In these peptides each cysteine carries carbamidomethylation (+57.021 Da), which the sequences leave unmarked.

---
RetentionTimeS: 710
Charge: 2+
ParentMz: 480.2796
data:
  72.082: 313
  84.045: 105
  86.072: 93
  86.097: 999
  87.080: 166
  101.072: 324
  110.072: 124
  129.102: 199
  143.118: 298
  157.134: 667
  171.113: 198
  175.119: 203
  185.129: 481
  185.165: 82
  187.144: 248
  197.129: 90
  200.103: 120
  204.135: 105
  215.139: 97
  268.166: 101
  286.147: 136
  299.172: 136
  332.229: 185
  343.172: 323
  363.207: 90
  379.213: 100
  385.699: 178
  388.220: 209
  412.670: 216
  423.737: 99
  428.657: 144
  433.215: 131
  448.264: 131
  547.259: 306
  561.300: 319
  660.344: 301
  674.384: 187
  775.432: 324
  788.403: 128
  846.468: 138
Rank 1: LATLNDKGK
Est. probability: 0.99
Alternatives: none found
Monoisotopic mass: 958.5447 Da; Error: -0.1 ppm; Matched intensity: 52%; Backbone bonds with an ion: 6 of 8; Protein: DNA-directed RNA polymerase subunit alpha (rpoA, Q0RRP3); Neutral mass: 958.545 Da; Stretches of unproven order: N5-D6, G8-K9
Assignments: 86.097: imm. L/I; 129.102: y1-H2O; 157.134: a2; 185.129: b2; 187.144: internal-TL-CO; 197.129: internal-TL-H2O; 204.135: y2; 215.139: internal-TL; 268.166: b3-H2O; 332.229: y3; 379.213: y7-H2O(2+); 388.220: y7(2+); 423.737: y8(2+); 561.300: y5; 674.384: y6; 775.432: y7; 846.468: y8
Apparently also in the isolation window: VAQLNSGNR, 2+, precursor 479.76. Ions: 171.113: b2; 175.119: y1; 299.172: b3; 433.215: y4; 547.259: y5; 660.344: y6; 788.403: y7

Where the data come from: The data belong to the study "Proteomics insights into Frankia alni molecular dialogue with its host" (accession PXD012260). Biological source: Frankia alni ACN14a. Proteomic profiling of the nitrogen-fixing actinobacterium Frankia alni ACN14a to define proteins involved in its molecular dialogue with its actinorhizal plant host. Experimental condition: strain: ACN14a. Peptides were produced with trypsin as the protease. The mass spectrometer was Q Exactive.